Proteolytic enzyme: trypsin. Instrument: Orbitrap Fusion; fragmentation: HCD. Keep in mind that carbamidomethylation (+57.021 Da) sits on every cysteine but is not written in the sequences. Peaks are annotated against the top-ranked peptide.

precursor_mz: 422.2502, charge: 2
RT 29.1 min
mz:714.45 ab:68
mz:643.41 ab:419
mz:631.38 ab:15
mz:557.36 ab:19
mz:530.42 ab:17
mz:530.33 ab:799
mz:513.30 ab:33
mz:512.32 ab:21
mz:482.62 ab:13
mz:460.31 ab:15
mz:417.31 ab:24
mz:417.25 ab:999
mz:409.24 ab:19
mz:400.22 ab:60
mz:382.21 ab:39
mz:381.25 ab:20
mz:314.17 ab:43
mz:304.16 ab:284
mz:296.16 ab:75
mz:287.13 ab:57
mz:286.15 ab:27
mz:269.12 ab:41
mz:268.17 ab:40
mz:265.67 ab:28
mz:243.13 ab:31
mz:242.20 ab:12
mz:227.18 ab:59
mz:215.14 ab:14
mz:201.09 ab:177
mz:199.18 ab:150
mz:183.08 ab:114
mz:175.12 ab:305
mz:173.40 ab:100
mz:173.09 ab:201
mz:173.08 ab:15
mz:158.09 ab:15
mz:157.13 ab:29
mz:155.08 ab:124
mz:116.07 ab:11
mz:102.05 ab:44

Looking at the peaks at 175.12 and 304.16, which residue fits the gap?
A difference of 129.04 is observed; it matches glutamine (Q) with deamidation, residue mass 129.04.

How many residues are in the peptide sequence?
The peptide has 7 residues.

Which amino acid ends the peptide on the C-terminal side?
Arginine, written R.

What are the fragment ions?
y1 +R = 175.12, y2 +Q(+0.98) = 304.16, y3 +L = 417.25, y4 +L = 530.33, y4++ = 265.67, y5 +L = 643.41, y6 +A = 714.45, b2 +EA = 201.09, b3 +L = 314.17, y1-NH3 = 158.09, y2-H2O = 286.15, y2-NH3 = 287.13, y3-NH3 = 400.22, y4-H2O = 512.32, y4-NH3 = 513.30, b2-H2O = 183.08, b3-H2O = 296.16, b4-H2O = 409.24, a1 = 102.05, a2 = 173.09, internal LL-CO = 199.18, internal LQ(+0.98)-CO = 215.14, internal LL = 227.18, internal LQ(+0.98) = 243.13

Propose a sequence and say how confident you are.
EALLLQ(+0.98)R (prob. 99%)

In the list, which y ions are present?
y1, y2, y3, y4, y5 and y6.